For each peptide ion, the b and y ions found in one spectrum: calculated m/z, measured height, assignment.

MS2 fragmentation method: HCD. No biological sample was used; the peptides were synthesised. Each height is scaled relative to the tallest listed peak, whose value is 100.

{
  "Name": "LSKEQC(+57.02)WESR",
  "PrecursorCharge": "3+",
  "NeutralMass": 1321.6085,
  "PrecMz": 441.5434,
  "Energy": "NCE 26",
  "mzs": [175.119, 201.123, 262.151, 369.155, 373.679, 391.194, 561.753, 577.273, 586.320, 605.269, 737.304, 746.350, 865.362, 994.405],
  "intensities": [1, 3, 13, 2, 1, 14, 20, 13, 1, 100, 7, 3, 7, 14],
  "assignment": ["y1", "b2", "y2", "y5(2+)", "b6(2+)", "y3", "y8(2+)", "y4", "b5", "y9(2+)", "y5", "b6", "y6", "y7"]
}

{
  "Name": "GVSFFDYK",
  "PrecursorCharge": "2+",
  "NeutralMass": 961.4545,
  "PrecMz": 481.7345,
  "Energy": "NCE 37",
  "mzs": [147.113, 157.097, 244.129, 310.176, 425.203, 572.271, 719.340, 806.372, 816.356],
  "intensities": [32, 39, 5, 100, 27, 36, 9, 32, 2],
  "assignment": ["y1", "b2", "b3", "y2", "y3", "y4", "y5", "y6", "b7"]
}

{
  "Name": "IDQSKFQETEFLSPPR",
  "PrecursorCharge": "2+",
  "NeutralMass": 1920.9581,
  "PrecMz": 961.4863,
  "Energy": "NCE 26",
  "mzs": [272.172, 357.177, 369.224, 444.209, 456.257, 569.341, 572.304, 716.409, 719.372, 739.886, 783.402, 847.431, 904.944, 946.499, 976.473, 1075.542, 1203.600, 1350.669, 1553.748],
  "intensities": [11, 13, 100, 27, 47, 11, 11, 14, 29, 29, 13, 71, 26, 29, 10, 33, 52, 70, 13],
  "assignment": ["y2", "b3", "y3", "b4", "y4", "y5", "b5", "y6", "b6", "y12(2+)", "y13(2+)", "b7", "y15(2+)", "y8", "b8", "y9", "y10", "y11", "b13"]
}

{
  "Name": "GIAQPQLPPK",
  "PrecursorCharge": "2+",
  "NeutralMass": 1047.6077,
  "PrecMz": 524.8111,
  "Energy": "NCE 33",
  "mzs": [147.113, 171.113, 242.150, 244.166, 340.211, 341.218, 370.208, 454.302, 467.261, 582.361, 679.414, 708.404, 807.472, 878.509],
  "intensities": [12, 31, 13, 15, 10, 100, 3, 11, 2, 2, 87, 3, 5, 19],
  "assignment": ["y1", "b2", "b3", "y2", "y6(2+)", "y3", "b4", "y4", "b5", "y5", "y6", "b7", "y7", "y8"]
}

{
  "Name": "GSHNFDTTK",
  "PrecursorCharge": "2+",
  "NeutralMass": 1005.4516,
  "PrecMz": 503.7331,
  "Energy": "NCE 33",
  "mzs": [145.061, 147.113, 248.160, 282.120, 329.633, 349.208, 380.156, 396.163, 431.706, 464.235, 475.222, 543.231, 611.304, 658.258, 725.346, 759.306, 860.353, 862.405],
  "intensities": [5, 94, 41, 38, 2, 51, 2, 29, 100, 21, 17, 17, 32, 26, 74, 10, 3, 10],
  "assignment": ["b2", "y1", "y2", "b3", "b6(2+)", "y3", "b7(2+)", "b4", "y7(2+)", "y4", "y8(2+)", "b5", "y5", "b6", "y6", "b7", "b8", "y7"]
}

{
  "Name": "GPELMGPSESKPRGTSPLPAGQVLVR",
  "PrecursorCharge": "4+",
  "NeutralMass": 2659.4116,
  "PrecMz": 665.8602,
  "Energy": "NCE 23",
  "mzs": [175.119, 274.187, 284.124, 387.271, 397.208, 420.259, 486.340, 528.249, 570.282, 614.398, 640.328, 664.007, 671.420, 711.731, 742.457, 755.411, 806.393, 836.120, 839.510, 911.462, 995.507],
  "intensities": [3, 3, 6, 13, 6, 100, 10, 6, 6, 6, 6, 3, 26, 6, 16, 6, 26, 3, 39, 84, 3],
  "assignment": ["y1", "y2", "b3", "y3", "b4", "y8(2+)", "y4", "b5", "b17(3+)", "y5", "b19(3+)", "b20(3+)", "y6", "y21(3+)", "y7", "y22(3+)", "b16(2+)", "y24(3+)", "y8", "b18(2+)", "b20(2+)"]
}

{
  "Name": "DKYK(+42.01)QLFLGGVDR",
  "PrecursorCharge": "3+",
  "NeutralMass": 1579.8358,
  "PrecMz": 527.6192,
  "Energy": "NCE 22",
  "mzs": [175.119, 244.129, 252.132, 290.146, 308.674, 353.182, 382.208, 389.214, 409.724, 438.751, 446.236, 483.258, 502.780, 503.257, 539.800, 568.311, 577.298, 616.341, 669.364, 705.357, 763.410, 818.441, 876.494, 965.509, 1078.593],
  "intensities": [2, 2, 2, 1, 16, 9, 5, 3, 17, 2, 17, 25, 1, 100, 15, 5, 3, 48, 1, 16, 15, 30, 2, 30, 1],
  "assignment": ["y1", "b2", "y5(2+)", "y2", "y6(2+)", "b5(2+)", "y7(2+)", "y3", "b6(2+)", "y8(2+)", "y4", "b7(2+)", "y9(2+)", "y5", "b8(2+)", "b9(2+)", "b4", "y6", "y11(2+)", "b5", "y7", "b6", "y8", "b7", "b8"]
}